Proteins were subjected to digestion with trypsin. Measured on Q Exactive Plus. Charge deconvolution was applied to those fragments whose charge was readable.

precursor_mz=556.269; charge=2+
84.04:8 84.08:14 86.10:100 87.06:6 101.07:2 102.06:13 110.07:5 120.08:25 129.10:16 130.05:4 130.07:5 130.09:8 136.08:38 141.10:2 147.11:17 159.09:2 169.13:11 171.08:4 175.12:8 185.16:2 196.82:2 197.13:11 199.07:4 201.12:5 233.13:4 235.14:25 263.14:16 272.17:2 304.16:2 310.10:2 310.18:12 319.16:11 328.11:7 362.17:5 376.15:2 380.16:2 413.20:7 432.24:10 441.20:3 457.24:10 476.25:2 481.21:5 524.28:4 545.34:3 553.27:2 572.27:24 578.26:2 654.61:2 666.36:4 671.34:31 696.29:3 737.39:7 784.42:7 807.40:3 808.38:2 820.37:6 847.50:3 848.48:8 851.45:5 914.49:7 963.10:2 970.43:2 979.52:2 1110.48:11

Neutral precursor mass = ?
With 1.00728 as the proton mass, (m/z − 1.00728) × 2 = 1110.523 Da.

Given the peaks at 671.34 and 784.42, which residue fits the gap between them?
The match is leucine or isoleucine (L/I): gap 113.08, residue mass 113.08.

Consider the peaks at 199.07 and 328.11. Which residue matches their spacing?
The separation is 129.04, consistent with glutamate (E) at residue mass 129.04.

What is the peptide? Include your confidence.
{"[Gln->pyro-Glu]-QSEIVDFYK": "99%"}

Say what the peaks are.
86.10 imm L/I, 136.08 imm Y, 671.34 y5+, 120.08 imm F, 572.27 y4+, 147.11 y1+, 129.10 y1-H2O+, 84.08 imm K-NH3, 102.06 imm E, 310.18 y2+, 457.24 y3+, 84.04 a1+, 130.09 y1-NH3+, 413.20 a4+, 328.11 b3+, 784.42 y6+, 362.17 internal-VDF, 199.07 b2+, 171.08 a2+, 441.20 b4+, 310.10 b3-H2O+, 101.07 imm Q

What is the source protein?
Zinc protease (SAMN05444388_1068, A0A1M5PRW3), residues 676 to 684; the same sequence is also encoded elsewhere (other genes: 1).

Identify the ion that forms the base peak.
It is imm L/I at m/z 86.10: the immonium ion of leucine or isoleucine.

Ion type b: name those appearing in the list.
b2, b3 and b4.